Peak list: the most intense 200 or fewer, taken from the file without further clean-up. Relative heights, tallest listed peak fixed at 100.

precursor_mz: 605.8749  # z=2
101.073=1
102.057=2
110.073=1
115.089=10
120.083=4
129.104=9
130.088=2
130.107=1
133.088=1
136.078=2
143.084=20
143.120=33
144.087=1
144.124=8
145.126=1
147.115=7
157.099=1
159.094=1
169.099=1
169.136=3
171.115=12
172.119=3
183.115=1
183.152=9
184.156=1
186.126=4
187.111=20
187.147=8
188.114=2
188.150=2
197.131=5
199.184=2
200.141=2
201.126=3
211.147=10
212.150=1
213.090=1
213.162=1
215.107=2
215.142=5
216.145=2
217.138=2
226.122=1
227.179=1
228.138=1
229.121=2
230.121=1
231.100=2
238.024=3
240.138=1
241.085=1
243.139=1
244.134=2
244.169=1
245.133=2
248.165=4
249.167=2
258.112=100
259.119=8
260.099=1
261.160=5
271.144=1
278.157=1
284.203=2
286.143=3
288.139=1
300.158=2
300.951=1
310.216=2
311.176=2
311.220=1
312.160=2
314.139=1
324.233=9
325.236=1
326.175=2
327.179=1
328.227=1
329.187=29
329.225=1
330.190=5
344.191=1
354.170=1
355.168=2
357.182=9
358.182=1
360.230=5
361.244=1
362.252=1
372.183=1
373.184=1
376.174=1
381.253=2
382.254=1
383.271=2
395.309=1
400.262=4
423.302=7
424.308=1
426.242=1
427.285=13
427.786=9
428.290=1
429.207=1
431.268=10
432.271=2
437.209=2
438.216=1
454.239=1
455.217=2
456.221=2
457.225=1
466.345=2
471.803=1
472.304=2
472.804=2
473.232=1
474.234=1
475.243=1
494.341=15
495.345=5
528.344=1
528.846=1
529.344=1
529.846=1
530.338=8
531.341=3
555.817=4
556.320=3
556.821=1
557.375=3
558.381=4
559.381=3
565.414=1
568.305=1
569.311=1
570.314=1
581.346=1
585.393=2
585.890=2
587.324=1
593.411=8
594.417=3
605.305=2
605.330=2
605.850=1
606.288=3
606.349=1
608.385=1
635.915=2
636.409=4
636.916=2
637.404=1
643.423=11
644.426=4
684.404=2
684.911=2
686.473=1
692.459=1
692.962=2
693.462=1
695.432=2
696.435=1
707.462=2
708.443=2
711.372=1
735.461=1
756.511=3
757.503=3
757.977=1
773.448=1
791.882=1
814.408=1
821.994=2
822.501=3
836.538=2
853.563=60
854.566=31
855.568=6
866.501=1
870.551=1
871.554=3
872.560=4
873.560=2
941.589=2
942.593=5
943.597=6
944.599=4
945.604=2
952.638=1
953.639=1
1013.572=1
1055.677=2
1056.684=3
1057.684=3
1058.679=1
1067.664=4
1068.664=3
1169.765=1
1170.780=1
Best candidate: AADVPIIVAVNK with an M+1 precursor, very likely
Modifications: none
Theoretical neutral mass: 1208.7129 Da
Explained intensity: 69%
Backbone bonds with an ion: 10 of 11
Neutral mass: 1209.735 Da (M+1 peak)
Peak assignments:
147.115	y1
261.160	y2
360.230	y3
431.268	y4
530.338	y5
643.423	y6
756.511	y7
853.563	y8
427.285	y8^2
952.638	y9
1067.664	y10
143.084	b2
258.112	b3
357.182	b4
454.239	b5
129.104	y1-H2O
130.088	y1-NH3
244.134	y2-NH3
836.538	y8-NH3
115.089	a2
329.187	a4
426.242	a5
143.120	int VA-CO
169.136	int VP-CO
171.115	int VA
183.152	int PI-CO
187.111	int DV-CO
197.131	int VP
199.184	int II-CO
211.147	int PI
213.162	int IV
215.107	int DV
227.179	int II
284.203	int IVA
286.143	int ADV
310.216	int VPI
312.160	int DVP
324.233	int PII
383.271	int IVAV
423.302	int VPII
494.341	int PIIVA
593.411	int PIIVAV
130.107	y1-H2O+i
144.087	b2+i
144.124	int VA-CO+i
145.126	int VA-CO+2i
172.119	int VA+i
184.156	int PI-CO+i
188.114	int DV-CO+i
212.150	int PI+i
325.236	int PII+i
330.190	a4+i
358.182	b4+i
424.308	int VPII+i
427.786	y8^2+i
428.290	y8^2+2i
432.271	y4+i
495.345	int PIIVA+i
531.341	y5+i
594.417	int PIIVAV+i
644.426	y6+i
854.566	y8+i
855.568	y8+2i
953.639	y9+i
1068.664	y10+i

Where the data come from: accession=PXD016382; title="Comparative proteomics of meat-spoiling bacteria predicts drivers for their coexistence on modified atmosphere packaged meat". Enzymatic digestion was performed using trypsin. Mass spectrometer: Q Exactive HF-X. Fragmentation method: HCD.